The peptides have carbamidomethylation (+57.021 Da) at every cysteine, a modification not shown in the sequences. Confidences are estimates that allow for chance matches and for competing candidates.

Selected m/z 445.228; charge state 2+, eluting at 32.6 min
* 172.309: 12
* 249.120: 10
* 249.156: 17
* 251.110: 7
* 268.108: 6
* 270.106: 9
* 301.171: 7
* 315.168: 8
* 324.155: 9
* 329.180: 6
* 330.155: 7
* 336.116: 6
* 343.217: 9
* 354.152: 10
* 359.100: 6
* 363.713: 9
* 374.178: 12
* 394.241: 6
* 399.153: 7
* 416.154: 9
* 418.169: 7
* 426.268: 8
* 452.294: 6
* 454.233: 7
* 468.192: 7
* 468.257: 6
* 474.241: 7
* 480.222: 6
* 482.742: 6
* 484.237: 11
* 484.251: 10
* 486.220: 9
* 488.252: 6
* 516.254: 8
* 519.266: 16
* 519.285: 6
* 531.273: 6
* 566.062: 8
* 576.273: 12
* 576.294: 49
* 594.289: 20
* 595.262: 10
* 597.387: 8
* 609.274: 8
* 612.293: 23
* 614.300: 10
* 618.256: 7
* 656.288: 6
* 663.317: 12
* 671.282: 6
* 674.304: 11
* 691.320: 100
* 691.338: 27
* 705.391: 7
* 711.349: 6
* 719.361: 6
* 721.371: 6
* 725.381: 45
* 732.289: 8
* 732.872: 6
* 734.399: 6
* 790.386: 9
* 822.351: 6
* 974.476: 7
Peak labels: 519.266 -> y5 | 576.294 -> y6 | 691.320 -> y7 | 790.386 -> y8 | 674.304 -> y7-NH3
Peptide call: VVDGAMAAR (98%)
Modifications: none
Chemical formula: C36H64N12O12S
Calculated mass: 888.4487 Da
Bonds covered: 4 of 8
Protein: Dihydrolipoyllysine-residue acetyltransferase component of pyruvate dehydrogenase complex, mitochondrial (lat1, O59816)
Protein positions: 458-466
Taxon: Schizosaccharomyces pombe

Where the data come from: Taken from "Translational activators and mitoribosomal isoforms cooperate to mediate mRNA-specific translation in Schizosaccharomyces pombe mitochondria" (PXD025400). The sample derives from Schizosaccharomyces pombe 927. Sample details: material: mitochondria; extract: anti-cMyc immunoprecipitate. Enzyme used for proteolysis: trypsin. Instrument = timsTOF Pro.